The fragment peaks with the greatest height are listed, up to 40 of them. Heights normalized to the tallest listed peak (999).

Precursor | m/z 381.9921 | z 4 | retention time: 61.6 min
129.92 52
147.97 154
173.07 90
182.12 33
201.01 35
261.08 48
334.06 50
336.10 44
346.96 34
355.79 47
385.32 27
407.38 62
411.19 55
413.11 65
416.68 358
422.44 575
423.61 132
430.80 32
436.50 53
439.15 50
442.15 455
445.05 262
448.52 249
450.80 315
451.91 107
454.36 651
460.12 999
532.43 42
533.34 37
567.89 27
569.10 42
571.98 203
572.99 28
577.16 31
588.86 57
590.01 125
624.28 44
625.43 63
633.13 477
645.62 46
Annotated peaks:
y1 +E: 147.97
y2 +L: 261.08
y4 +AQ: 460.12
b12++: 633.13
b12+++: 422.44
Match: LGKKLAKNVLAQLE
Match confidence: 0.90
Mods: none; Molecular formula: C69H125N19O19; Monoisotopic mass: 1523.9399 Da; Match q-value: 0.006; Organism: Schizosaccharomyces pombe; Observed mass: 1523.939 Da

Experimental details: The sample was prepared from Schizosaccharomyces pombe OY26. The study compares proteases alternative to trypsin (elastase, AspN, GluC, chymotrypsin, proteinase K), alone or in sequential digestion with trypsin, for protein identification and sequence coverage in fission yeast whole cell lysates. The runs deposited here are replicate digests of one lysate with AspN or GluC. Recorded for this sample: strain: oy26; material: whole cell lysate; extract: in-gel digest with GluC. The protein sample was treated with Glu-C for digestion. Spectra from LTQ Orbitrap Elite, fragmentation method CID. The fragment scans are low resolution (about ±0.5 m/z).